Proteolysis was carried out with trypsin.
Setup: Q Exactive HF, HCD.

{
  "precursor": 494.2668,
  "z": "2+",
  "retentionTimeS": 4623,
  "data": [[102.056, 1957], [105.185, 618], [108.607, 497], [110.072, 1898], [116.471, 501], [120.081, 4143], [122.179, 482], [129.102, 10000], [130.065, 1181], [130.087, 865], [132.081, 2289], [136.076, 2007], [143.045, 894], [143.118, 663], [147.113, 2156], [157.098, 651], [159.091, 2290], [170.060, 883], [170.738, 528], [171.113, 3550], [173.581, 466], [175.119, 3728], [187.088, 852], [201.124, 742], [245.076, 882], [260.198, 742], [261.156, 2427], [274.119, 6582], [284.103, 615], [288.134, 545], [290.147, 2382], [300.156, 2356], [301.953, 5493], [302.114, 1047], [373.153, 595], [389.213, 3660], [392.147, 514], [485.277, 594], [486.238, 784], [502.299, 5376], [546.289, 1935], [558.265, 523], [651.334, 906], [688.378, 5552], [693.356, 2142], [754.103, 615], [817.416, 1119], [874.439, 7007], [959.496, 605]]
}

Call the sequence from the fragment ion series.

The precursor ion at m/z 494.2668 carries charge 2+, so its neutral mass is 986.519 Da.

y ions in order from the C-terminus, measured from water plus a proton (19.018):
y1 175.119: +156.101 = R
y2 290.147: +115.028 = D
y3 389.213: +99.066 = V
y4 502.299: +113.086 = L/I
y5 688.378: +186.079 = W
y6 817.416: +129.038 = E
y7 874.439: +57.023 = G
Step from the final y ion to the whole peptide (MH+): 113.09 = L/I

For the b series, read from the N-terminus and start from a proton (1.007):
b2 171.113: +170.106 = maybe A + V, or G + L/I; order not shown
b3 300.156: +129.043 = E
b4 486.238: +186.082 = W

Assigned peptide LGEWLVDR, theoretical mass 986.519 Da. The ladders do not distinguish L from I.

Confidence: 0.99
Interpreted peaks: 102.056 = immonium E, 143.118 = a2+, 159.091 = immonium W, 171.113 = b2+, 175.119 = y1+, 290.147 = y2+, 300.156 = b3+, 373.153 = int GEW, 389.213 = y3+, 485.277 = y4-NH3+, 486.238 = b4+, 502.299 = y4+, 688.378 = y5+, 817.416 = y6+, 874.439 = y7+